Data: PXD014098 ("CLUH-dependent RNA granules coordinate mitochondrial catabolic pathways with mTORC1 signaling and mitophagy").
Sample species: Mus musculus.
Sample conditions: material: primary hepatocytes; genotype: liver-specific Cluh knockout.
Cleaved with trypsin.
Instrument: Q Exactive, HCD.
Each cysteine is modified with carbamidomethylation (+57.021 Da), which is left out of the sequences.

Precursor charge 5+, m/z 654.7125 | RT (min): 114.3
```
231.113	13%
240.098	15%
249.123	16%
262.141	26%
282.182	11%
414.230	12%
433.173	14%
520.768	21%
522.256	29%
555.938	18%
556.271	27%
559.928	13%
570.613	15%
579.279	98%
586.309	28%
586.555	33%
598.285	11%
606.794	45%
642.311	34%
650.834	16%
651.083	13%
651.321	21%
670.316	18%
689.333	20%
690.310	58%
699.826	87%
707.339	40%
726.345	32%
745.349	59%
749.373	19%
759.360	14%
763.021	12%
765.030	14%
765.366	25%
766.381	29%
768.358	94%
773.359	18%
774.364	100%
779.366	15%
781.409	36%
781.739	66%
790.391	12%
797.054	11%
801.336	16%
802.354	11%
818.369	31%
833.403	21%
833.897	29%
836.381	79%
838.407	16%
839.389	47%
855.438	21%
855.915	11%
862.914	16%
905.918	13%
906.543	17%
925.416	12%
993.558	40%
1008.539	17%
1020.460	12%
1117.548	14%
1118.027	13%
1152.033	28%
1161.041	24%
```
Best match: GLDYRLHGGAGDADFSYRGPAGSIEQGPYDK
Probability correct: 0.99
Could also be: none in contention
Calculated mass: 3268.5174 Da | Intensity explained: 49% | Bonds covered: 14 of 30 | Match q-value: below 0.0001 | Precursor neutral mass: 3268.526 Da | Order not shown by the fragments: G1-A10, G11-D12, S16-G19, P20-A21, P28-Y29, D30-K31
Identified fragments: 262.141 -> y2 | 433.173 -> GPYD internal | 520.768 -> b10++ | 522.256 -> y4 | 579.279 -> y5 | 598.285 -> b12-NH3++ | 606.794 -> b12++ | 642.311 -> b13++ | 670.316 -> b19+++ | 689.333 -> y6-H2O | 690.310 -> y6-NH3 | 699.826 -> b14++ | 707.339 -> y6 | 726.345 -> b21+++ | 745.349 -> b22+++ | 773.359 -> b15++ | 774.364 -> b23+++ | 818.369 -> y7-H2O | 836.381 -> y7 | 862.914 -> y16++ | 1152.033 -> b23-H2O++ | 1161.041 -> b23++